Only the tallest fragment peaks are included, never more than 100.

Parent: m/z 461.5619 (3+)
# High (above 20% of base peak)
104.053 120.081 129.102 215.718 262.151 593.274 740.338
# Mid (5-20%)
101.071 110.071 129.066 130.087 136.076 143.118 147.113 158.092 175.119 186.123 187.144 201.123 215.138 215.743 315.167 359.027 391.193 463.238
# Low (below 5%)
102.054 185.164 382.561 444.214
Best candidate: LSNVTQFMAESR (confidence 99%)
Elemental formula: C58H95N17O20S | Calculated mass: 1381.6660 Da | Bond coverage: 7 of 11 | Protein: Peptide chain release factor 3 (prfC, Q8DV91) | Neutral mass: 1381.664 Da | Residues the ladder does not order: L1-S2, V4-Q6, M8-A9
Peak labels: 120.08 = immonium F, 262.15 = y2, 593.27 = y5, 740.34 = y6, 104.05 = immonium M, 175.12 = y1, 101.07 = immonium Q, 315.17 = b3, 201.12 = b2, 391.19 = y3, 158.09 = y1-NH3, 102.05 = immonium E, 444.21 = y4-H2O

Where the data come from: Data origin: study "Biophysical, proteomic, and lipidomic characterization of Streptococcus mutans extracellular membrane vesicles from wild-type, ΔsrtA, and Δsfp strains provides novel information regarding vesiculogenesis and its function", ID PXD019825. Sample organism: Streptococcus mutans serotype C. Recorded for this sample: material: cytoplasmic membrane; medium: Terleckyj defined medium; genotype: srtA deletion. Proteolysis was carried out with trypsin. Mass spectrometer used: Q Exactive HF.